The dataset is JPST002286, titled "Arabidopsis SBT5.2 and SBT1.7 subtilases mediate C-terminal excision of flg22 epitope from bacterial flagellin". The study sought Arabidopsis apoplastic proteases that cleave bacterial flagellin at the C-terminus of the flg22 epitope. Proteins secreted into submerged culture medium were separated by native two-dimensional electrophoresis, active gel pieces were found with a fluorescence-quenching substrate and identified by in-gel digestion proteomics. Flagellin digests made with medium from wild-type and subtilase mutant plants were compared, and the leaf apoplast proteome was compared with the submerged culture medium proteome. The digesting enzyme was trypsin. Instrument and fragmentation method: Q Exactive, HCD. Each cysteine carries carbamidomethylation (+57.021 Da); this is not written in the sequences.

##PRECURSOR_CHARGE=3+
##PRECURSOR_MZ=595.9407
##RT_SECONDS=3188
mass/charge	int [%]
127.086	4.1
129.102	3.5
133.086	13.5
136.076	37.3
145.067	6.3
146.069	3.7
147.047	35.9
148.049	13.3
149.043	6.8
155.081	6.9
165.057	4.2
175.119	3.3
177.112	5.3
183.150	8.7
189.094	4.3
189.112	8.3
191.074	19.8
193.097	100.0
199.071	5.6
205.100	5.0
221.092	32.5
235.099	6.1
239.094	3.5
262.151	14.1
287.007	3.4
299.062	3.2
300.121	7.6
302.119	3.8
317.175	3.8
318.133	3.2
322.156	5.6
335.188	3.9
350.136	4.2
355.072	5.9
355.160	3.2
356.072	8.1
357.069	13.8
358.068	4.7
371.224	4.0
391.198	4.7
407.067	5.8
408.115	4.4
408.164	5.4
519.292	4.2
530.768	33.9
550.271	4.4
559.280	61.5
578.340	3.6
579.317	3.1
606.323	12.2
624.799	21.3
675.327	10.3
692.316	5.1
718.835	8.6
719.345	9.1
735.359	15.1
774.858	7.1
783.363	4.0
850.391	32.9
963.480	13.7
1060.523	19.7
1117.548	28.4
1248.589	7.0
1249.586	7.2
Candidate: GYESTMGPIDESKESR 0.99
Modified residues: none | Molecular formula: C73H116N20O30S | Explained intensity: 67% | Order taken from the database: G1-Y2
Fragment ions: internal GP-CO = 127.086; immonium Y = 136.076; internal GP = 155.081; y1+ = 175.119; a2+ = 193.097; b2+ = 221.092; y2+ = 262.151; internal EST-H2O = 300.121; internal EST = 318.133; b3+ = 350.136; y3+ = 391.198; y4+ = 519.292; y9++ = 530.768; y10-H2O++ = 550.271; y10++ = 559.280; y5+ = 606.323; y11++ = 624.799; y12++ = 675.327; y13++ = 718.835; y6+ = 735.359; y14-NH3++ = 774.858; y14++ = 783.363; y7+ = 850.391; y8+ = 963.480; y9+ = 1060.523; y10+ = 1117.548; y11+ = 1248.589; y11+ M+1 = 1249.586